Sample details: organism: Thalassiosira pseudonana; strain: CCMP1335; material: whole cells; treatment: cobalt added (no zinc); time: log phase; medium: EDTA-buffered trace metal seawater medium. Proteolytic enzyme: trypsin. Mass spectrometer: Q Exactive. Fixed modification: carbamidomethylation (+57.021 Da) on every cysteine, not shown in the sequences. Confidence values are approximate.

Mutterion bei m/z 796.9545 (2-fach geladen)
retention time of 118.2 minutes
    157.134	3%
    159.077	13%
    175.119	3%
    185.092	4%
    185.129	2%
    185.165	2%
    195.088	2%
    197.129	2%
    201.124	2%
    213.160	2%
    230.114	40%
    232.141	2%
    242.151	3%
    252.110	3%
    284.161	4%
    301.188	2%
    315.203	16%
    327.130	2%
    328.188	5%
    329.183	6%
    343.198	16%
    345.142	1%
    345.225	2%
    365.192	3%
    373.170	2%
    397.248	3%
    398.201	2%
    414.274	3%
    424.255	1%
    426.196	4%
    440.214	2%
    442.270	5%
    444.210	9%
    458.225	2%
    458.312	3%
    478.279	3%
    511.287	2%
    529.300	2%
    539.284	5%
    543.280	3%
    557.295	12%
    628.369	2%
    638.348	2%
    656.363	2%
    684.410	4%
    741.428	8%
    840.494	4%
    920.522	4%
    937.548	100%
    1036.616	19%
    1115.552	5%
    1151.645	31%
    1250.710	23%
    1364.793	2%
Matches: {"TGAIVDVPVGPELLGR": "99%"}
Chemical formula: C71H121N19O22
Calculated mass: 1591.8934 Da
Intensity explained: 84%
Backbone bonds with an ion: 13 of 15
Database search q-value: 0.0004
Neutral mass: 1591.894 Da
Residues the ladder does not order: T1-G2, P11-E12
Fragment matches: {"int AI-CO": 157.134, "b(2)": 159.077, "y(1)": 175.119, "int AI": 185.129, "int IV-CO": 185.165, "int VP": 197.129, "int IV": 213.160, "b(3)": 230.114, "y(2)": 232.141, "int GAI": 242.151, "a(4)": 315.203, "int IVD": 328.188, "b(4)": 343.198, "y(3)": 345.225, "a(5)": 414.274, "b(5)-H2O": 424.255, "b(5)": 442.270, "y(4)": 458.312, "a(6)": 529.300, "b(6)-H2O": 539.284, "b(6)": 557.295, "a(7)": 628.369, "b(7)-H2O": 638.348, "b(7)": 656.363, "y(6)": 684.410, "y(7)": 741.428, "y(8)": 840.494, "y(9)-NH3": 920.522, "y(9)": 937.548, "y(10)": 1036.616, "y(11)": 1151.645, "y(12)": 1250.710}